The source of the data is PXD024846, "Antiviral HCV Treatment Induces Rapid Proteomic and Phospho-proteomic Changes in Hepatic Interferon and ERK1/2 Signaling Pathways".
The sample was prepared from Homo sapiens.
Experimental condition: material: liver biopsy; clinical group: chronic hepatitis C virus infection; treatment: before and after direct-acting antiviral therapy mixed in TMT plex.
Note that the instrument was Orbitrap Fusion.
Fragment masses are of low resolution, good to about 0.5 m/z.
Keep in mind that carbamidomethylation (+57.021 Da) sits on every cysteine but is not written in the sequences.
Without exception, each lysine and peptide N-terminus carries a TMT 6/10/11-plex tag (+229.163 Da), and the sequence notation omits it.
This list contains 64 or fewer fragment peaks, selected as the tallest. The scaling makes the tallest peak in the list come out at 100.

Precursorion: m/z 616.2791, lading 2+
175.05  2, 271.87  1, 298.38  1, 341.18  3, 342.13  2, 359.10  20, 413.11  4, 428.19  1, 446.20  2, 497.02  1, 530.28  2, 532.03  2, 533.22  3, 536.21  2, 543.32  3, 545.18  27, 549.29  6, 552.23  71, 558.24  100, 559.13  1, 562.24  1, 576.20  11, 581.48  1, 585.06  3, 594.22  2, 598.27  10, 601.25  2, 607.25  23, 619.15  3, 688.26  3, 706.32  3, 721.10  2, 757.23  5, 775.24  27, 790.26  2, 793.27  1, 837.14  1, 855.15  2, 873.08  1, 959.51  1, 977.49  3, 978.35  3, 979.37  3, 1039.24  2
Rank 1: GGS[Phospho]TSSSPSR
Estimated probability: 0.70
Other candidates: GGSTSSS[Phospho]PSR, 0.20
Positional isomers that this scan does not fully resolve.
Organism: Homo sapiens
Annotation (top candidate): 175.05 (y1 +R); 359.10 (y3 +PS); 446.20 (y4 +S); 533.22 (y5 +S); 721.10 (y7 +TS); 341.18 (y3-H2O); 790.26 (y8-H3PO4); 413.11 (b3-H3PO4); 594.22 (b4-H2O); 601.25 (b5-H3PO4); 688.26 (b6-H3PO4); 775.24 (b7-H3PO4); 959.51 (b9-H3PO4); 607.25 (p-H2O++)